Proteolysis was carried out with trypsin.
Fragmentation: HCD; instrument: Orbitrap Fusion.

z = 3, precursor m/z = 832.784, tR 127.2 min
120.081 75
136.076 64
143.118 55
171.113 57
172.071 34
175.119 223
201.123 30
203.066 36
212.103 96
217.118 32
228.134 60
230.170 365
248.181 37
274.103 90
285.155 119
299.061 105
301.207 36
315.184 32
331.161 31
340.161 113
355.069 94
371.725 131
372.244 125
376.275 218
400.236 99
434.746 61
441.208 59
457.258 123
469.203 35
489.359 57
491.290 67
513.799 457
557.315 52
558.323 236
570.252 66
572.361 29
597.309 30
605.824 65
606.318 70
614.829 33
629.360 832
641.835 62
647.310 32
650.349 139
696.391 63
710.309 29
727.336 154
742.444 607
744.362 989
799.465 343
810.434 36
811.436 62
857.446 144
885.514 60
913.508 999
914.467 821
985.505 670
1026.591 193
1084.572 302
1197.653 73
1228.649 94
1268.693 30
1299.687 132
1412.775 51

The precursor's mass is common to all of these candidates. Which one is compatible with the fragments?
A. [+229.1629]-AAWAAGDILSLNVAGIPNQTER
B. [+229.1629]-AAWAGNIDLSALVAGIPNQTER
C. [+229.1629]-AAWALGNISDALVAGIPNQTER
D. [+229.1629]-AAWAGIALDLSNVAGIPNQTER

The peptide is [+229.1629]-AAWALGNISDALVAGIPNQTER (C). Tally of matched b and y ions: 12 for A, 17 for B, 20 for C and 13 for D.

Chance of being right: 0.99
Annotated peaks: 913.508: b7; 744.362: y6; 629.360: b4; 914.467: y8; 985.505: y9; 742.444: b5; 230.170: intact tag; 799.465: b6; 1084.572: y10; 558.323: b3; 175.119: y1; 1026.591: b8; 727.336: y6-NH3; 857.446: y7; 1299.687: b11; 372.244: b2; 285.155: internal LGN; 340.161: internal PNQ; 212.103: internal PN; 1228.649: b10; 274.103: internal SDA; 1197.653: y11; 570.252: internal PNQTE; 885.514: a7; 228.134: internal NI; 441.208: internal PNQT; 171.113: internal LG; 143.118: internal LG-CO; 1412.775: b12; 203.066: internal SD; 301.207: b1; 172.071: internal GN; 647.310: y5; 201.123: internal IS; 1268.693: y12